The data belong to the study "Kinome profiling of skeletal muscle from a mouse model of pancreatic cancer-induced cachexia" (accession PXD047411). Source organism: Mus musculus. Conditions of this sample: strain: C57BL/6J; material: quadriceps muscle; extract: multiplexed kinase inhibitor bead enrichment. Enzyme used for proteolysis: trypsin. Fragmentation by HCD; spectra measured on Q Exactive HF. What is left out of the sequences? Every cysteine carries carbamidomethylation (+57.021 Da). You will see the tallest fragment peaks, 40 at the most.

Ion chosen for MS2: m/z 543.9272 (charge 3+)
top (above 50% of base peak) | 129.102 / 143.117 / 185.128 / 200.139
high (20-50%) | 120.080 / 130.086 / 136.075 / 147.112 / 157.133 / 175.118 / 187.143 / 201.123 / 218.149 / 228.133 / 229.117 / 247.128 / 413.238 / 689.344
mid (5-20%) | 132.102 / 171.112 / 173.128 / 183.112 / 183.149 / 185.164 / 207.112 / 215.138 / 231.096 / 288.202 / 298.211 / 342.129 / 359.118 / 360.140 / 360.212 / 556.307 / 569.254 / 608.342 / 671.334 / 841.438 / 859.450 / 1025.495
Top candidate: NLT(-h2o)EEMAGLDENIAK (20%); or NLTEE(-h2o)MAGLDENIAK (10%); or NLTE(-h2o)EMAGLDENIAK (10%)
Localization is not certain.
Precursor neutral mass: 1628.760 Da
What each peak is for the first candidate:
- 147.112: y1
- 218.149: y2
- 689.344: y6
- 859.450: y8
- 228.133: b2
- 569.254: b5
- 129.102: y1-H2O
- 130.086: y1-NH3
- 201.123: y2-NH3
- 556.307: y5-H2O
- 671.334: y6-H2O
- 841.438: y8-H2O
- 200.139: a2
- 342.129: int. T(-h2o)EE
- 359.118: int. DEN